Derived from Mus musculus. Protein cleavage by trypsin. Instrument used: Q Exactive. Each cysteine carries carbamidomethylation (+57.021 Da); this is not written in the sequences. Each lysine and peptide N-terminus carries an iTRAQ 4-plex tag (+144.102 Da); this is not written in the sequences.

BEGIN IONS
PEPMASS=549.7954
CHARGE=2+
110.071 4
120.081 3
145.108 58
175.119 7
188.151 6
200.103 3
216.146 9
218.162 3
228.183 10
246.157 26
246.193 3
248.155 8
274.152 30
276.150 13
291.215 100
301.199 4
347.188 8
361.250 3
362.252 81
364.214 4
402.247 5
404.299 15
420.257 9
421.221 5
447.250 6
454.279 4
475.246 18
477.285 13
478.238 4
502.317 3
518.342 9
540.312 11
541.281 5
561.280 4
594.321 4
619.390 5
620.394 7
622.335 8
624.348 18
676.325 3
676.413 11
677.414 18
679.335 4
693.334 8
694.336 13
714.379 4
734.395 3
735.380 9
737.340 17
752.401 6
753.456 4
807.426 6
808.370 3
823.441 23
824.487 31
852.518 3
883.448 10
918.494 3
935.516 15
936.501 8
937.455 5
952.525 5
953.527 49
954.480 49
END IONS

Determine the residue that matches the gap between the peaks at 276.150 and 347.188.
Delta = 71.038; match: alanine (A) (residue mass 71.037).

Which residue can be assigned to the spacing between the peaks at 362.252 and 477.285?
Gap of 115.033 observed, consistent with residue mass 115.027 for aspartate (D).

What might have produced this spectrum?
MAQFDAK, probability 99%

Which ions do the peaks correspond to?
291.22 (y1); 362.25 (y2); 145.11 (tag ion); 823.44 (y6); 475.25 (b3); 624.35 (y4); 737.34 (b5); 276.15 (b1); 477.29 (y3); 735.38 (y5-NH3); 248.16 (a1); 347.19 (b2); 447.25 (a3); 752.40 (y5); 541.28 (precursor-NH3^2); 120.08 (imm F); 808.37 (b6); 734.40 (y5-H2O)

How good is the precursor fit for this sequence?
The computed m/z is 549.7964; the error is therefore -1.9 ppm.

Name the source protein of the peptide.
Elongation factor 1-gamma (Eef1g, Q9D8N0), residues 213 to 219.

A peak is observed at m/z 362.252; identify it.
That's y2 at m/z 362.252, in other words the last 2 residues (AK), charge 1+.